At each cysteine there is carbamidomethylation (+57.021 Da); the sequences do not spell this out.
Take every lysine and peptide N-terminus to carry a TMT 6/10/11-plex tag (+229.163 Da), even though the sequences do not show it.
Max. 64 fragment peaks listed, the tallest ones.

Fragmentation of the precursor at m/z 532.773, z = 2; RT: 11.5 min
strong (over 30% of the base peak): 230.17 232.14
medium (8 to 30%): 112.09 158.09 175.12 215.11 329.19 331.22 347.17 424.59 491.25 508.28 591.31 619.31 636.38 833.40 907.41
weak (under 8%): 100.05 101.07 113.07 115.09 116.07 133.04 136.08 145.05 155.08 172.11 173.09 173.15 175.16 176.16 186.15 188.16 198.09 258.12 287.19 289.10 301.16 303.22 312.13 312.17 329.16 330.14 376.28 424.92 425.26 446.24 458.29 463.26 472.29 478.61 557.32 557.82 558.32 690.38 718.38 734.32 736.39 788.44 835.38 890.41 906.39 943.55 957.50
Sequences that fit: {"TCQVN[Deamidated]GR": 0.99}
Molecular formula: C39[13C]4H74N13[15N]O15S
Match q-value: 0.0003
Protein match: Complement factor B (CFB, P00751)
Protein positions: 144-150
Species: Homo sapiens
Observed mass: 1063.531 Da
Assigned peaks:
101.07  immonium Q
112.09  immonium R-NH3
133.04  immonium C(cam)
158.09  y(1)-NH3
175.12  y(1)
215.11  y(2)-NH3
230.17  tag ion
232.14  y(2)
289.10  internal CQ
303.22  a(1)
329.16  y(3)-H2O
330.14  y(3)-NH3
331.22  b(1)
347.17  y(3)
446.24  y(4)
463.26  a(2)
491.25  b(2)
591.31  a(3)
619.31  b(3)
690.38  a(4)
718.38  b(4)
734.32  y(6)
833.40  b(5)

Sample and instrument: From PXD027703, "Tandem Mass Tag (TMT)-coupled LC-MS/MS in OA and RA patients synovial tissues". organism=Homo sapiens. The sample: run type: fraction series; material: synovial tissue; mixed groups: rheumatoid arthritis pools and osteoarthritis pools; extract: high pH reversed-phase peptide fraction. Cleaved with trypsin. Peptides were fragmented with HCD and the spectra were recorded on Q Exactive.